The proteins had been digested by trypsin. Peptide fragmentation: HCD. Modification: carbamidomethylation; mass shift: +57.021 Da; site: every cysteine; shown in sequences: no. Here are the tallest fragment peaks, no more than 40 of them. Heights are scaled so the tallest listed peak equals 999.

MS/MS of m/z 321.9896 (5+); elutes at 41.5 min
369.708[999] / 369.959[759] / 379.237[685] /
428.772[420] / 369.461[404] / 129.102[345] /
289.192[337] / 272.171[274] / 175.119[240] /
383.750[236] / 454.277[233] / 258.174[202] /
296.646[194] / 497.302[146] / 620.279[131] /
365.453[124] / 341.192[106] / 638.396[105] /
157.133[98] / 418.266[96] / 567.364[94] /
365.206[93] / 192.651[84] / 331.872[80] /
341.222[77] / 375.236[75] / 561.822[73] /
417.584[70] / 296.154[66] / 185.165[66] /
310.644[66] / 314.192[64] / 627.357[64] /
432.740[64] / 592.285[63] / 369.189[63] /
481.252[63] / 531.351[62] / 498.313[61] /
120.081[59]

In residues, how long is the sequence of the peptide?
A total of 13 residues.

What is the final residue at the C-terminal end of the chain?
R, arginine.

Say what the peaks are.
{"y1": 175.119, "y4++": 258.174, "y6++": 379.237, "y7++": 428.772, "y8++": 497.302, "y8+++": 331.872, "y9++": 561.822, "y10+++": 417.584, "y2-NH3": 314.192, "y4-NH3": 498.313, "y5-NH3": 627.357}

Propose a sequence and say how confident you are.
#1 LQNKEHVIEALRR (99%)

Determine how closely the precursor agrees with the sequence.
Using the theoretical m/z of 321.9895, one obtains an error of +0.3 ppm.

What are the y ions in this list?
y1, y4, y6, y7, y8, y9 and y10.